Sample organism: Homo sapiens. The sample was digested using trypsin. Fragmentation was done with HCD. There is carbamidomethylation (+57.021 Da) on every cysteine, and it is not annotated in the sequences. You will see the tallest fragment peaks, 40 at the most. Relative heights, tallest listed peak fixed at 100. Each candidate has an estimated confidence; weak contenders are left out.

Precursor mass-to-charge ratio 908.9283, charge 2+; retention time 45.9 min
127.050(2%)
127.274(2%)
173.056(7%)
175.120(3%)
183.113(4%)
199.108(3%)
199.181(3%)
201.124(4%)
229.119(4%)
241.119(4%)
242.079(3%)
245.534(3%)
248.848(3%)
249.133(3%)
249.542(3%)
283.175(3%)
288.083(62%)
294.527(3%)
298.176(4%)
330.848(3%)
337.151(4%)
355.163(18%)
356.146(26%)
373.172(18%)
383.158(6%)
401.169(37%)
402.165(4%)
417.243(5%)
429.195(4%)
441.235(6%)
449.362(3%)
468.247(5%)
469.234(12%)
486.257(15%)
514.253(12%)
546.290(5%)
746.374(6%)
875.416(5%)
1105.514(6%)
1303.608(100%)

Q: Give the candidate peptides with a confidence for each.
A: N[+0.9840]GDLLPTTEEAEELER
Estimated confidence: very strong

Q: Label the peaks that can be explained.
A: 173.056 = b2 | 175.120 = y1 | 199.108 = int PT | 201.124 = int DL-CO | 229.119 = int DL | 288.083 = b3 | 373.172 = a4 | 383.158 = b4-H2O | 401.169 = b4 | 417.243 = y3 | 486.257 = a5 | 514.253 = b5 | 546.290 = y4 | 746.374 = y6 | 875.416 = y7 | 1105.514 = y9 | 1303.608 = y11

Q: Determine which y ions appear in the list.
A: y1, y3, y4, y6, y7, y9 and y11.

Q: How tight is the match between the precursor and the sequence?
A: The mass error is +2.5 ppm, as the calculated m/z is 908.9260.

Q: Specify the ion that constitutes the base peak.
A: m/z 1303.608 is labelled y11, which refers to the last 11 residues (PTTEEAEELER), charge 1+.

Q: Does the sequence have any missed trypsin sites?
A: The peptide contains none.